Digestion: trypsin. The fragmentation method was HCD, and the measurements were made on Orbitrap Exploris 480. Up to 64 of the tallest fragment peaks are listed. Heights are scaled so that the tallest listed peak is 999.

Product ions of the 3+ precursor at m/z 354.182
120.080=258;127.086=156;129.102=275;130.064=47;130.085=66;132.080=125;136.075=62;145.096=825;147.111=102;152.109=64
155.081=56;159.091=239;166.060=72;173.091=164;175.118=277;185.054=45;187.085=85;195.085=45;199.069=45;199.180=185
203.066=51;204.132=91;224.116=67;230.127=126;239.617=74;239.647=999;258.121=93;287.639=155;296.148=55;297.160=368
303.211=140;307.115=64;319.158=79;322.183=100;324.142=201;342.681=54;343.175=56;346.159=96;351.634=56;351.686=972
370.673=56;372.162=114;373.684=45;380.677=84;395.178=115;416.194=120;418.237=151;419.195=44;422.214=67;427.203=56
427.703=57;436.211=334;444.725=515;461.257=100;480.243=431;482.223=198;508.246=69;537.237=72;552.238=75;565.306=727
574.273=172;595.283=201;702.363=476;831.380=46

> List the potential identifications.
TAWHFDRK
Confidence: very strong
Lower-ranked matches: n/a

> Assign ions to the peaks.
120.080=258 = imm(F);127.086=156 = ?;129.102=275 = y1-H2O;130.064=47 = ?;130.085=66 = y1-NH3;132.080=125 = ?;136.075=62 = ?;145.096=825 = a2;147.111=102 = y1;152.109=64 = y2^2
155.081=56 = b2-H2O;159.091=239 = imm(W);166.060=72 = ?;173.091=164 = b2;175.118=277 = ?;185.054=45 = ?;187.085=85 = ?;195.085=45 = ?;199.069=45 = ?;199.180=185 = ?
203.066=51 = ?;204.132=91 = ?;224.116=67 = ?;230.127=126 = internal AW-CO;239.617=74 = ?;239.647=999 = ?;258.121=93 = internal AW;287.639=155 = ?;296.148=55 = internal WH-CO;297.160=368 = ?
303.211=140 = y2;307.115=64 = ?;319.158=79 = ?;322.183=100 = ?;324.142=201 = internal WH;342.681=54 = y5-H2O^2;343.175=56 = y5-NH3^2;346.159=96 = ?;351.634=56 = ?;351.686=972 = y5^2
370.673=56 = ?;372.162=114 = ?;373.684=45 = ?;380.677=84 = ?;395.178=115 = internal AWH;416.194=120 = ?;418.237=151 = y3;419.195=44 = ?;422.214=67 = ?;427.203=56 = ?
427.703=57 = ?;436.211=334 = y6-NH3^2;444.725=515 = y6^2;461.257=100 = ?;480.243=431 = y7^2;482.223=198 = ?;508.246=69 = ?;537.237=72 = ?;552.238=75 = ?;565.306=727 = y4
574.273=172 = ?;595.283=201 = ?;702.363=476 = y5;831.380=46 = ?

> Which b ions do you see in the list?
b2.

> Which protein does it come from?
Eukaryotic translation initiation factor 2 subunit 1 (eif-2alpha, Q9BKU3), residues 131 to 138.

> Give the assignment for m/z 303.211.
That's y2 at m/z 303.211, in other words the last 2 residues (RK), charge 1+.

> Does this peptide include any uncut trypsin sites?
1 altogether: after R7.